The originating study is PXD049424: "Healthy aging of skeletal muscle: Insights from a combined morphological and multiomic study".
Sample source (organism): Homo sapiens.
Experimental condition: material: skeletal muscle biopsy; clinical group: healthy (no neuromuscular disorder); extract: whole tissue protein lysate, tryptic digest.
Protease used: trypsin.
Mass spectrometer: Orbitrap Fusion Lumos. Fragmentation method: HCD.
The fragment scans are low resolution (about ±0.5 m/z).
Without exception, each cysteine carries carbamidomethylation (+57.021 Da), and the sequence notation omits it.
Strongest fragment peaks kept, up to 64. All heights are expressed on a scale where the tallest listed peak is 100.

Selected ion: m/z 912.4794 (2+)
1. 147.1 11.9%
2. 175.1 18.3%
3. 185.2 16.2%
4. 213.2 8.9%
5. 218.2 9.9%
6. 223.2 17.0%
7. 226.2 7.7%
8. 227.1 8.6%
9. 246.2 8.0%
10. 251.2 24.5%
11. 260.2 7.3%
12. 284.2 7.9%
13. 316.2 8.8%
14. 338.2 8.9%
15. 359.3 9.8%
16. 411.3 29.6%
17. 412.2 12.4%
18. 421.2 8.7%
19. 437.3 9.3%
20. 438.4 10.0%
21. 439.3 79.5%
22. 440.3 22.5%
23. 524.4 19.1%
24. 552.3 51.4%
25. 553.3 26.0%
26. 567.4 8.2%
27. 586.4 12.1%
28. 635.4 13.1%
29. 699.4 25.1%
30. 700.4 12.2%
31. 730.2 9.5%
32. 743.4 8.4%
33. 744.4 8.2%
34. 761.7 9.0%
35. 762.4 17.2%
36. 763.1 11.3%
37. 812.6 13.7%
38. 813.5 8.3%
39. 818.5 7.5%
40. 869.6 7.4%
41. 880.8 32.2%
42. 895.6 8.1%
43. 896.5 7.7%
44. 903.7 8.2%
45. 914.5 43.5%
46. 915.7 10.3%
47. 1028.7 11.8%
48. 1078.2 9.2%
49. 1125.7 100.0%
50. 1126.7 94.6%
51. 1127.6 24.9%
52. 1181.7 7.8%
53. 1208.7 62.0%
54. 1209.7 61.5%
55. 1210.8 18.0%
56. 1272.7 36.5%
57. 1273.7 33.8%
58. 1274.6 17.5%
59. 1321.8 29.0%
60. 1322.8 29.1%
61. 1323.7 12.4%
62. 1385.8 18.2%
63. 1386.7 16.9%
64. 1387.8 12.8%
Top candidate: TSIHIM[Oxidation]PDTPEINLAR
Estimated confidence: 90%
PTMs: oxidation on M6
Formula: C78H130N22O26S
Organism: Homo sapiens
Observed mass: 1822.944 Da
Residues the ladder does not order: T1-S2, P7-T9, P10-E11, I12-N13
Explained peaks: y10 = 1125.7 | b4 = 439.3 | b5 = 552.3 | y11 = 1272.7 | y11 isotope = 1273.7 | a4 = 411.3 | b6 = 699.4 | b4 isotope = 440.3 | a5 = 524.4 | y1 = 175.1 | y12 = 1385.8 | y13(2+) = 762.4 | y12 isotope = 1386.7 | y7 = 812.6 | b6 isotope = 700.4 | y5 = 586.4 | y3 = 359.3 | b4-H2O = 421.2 | y7 isotope = 813.5 | p-H2O(2+) = 903.7 | y8-H2O = 895.6 | y2 = 246.2 | b3-H2O = 284.2 | y14(2+) = 818.5